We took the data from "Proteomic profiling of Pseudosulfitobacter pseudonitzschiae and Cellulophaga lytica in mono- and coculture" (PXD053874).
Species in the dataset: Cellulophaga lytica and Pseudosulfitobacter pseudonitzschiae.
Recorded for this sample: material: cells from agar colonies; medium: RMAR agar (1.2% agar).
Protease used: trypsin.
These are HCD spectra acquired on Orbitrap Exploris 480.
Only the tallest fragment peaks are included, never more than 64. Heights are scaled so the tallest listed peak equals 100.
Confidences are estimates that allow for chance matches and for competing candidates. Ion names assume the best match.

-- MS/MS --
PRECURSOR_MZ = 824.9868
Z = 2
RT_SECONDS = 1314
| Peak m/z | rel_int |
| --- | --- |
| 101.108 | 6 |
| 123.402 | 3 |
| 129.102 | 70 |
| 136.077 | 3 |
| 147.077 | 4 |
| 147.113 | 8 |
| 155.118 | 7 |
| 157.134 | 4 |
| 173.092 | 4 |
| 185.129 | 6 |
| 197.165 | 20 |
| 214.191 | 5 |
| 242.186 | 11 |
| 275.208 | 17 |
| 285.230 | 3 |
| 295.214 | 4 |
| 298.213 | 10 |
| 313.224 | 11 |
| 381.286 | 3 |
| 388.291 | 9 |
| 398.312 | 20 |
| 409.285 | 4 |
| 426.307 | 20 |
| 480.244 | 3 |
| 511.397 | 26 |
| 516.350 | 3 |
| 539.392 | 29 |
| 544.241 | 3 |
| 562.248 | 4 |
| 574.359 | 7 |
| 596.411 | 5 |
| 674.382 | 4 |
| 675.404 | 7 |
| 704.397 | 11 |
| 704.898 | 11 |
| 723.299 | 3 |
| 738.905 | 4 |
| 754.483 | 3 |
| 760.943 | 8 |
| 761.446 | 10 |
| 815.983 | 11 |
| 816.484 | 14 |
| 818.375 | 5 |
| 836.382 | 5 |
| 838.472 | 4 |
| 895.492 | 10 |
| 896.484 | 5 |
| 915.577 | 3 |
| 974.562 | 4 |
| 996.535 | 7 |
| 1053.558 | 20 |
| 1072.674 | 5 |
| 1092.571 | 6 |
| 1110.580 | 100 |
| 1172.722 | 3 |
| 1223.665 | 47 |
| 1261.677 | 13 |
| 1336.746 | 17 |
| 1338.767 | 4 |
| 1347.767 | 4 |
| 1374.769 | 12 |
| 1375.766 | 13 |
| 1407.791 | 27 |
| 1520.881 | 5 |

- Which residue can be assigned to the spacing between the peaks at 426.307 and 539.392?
  The separation is 113.085, consistent with leucine or isoleucine (L/I) at residue mass 113.084.

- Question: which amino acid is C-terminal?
  Lysine (K).

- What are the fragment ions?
  101.108 (a1) | 129.102 (y1-18) | 136.077 (imm(Y)) | 147.113 (y1) | 157.134 (internal IA-28) | 185.129 (internal IA) | 214.191 (a2) | 242.186 (b2) | 275.208 (y2) | 285.230 (a3) | 295.214 (b3-18) | 298.213 (internal IAL) | 313.224 (b3) | 388.291 (y3) | 398.312 (a4) | 409.285 (b4-17) | 426.307 (b4) | 511.397 (a5) | 539.392 (b5) | 574.359 (y5) | 596.411 (b6) | 675.404 (y6) | 704.397 (y14(2+)) | 704.898 (y14(2+) iso1) | 754.483 (b8) | 760.943 (y15(2+)) | 761.446 (y15(2+) iso1) | 815.983 (precursor-18(2+)) | 816.484 (precursor-18(2+) iso1) | 838.472 (y7) | 895.492 (y8) | 974.562 (b10) | 996.535 (y9) | 1053.558 (y10) | 1092.571 (y11-18) | 1110.580 (y11) | 1223.665 (y12) | 1261.677 (b13) | 1336.746 (y13) | 1374.769 (b14) | 1375.766 (b14 iso1) | 1407.791 (y14) | 1520.881 (y15)

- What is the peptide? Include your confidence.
  1. KIALIGGTGYTGEIKK - 0.99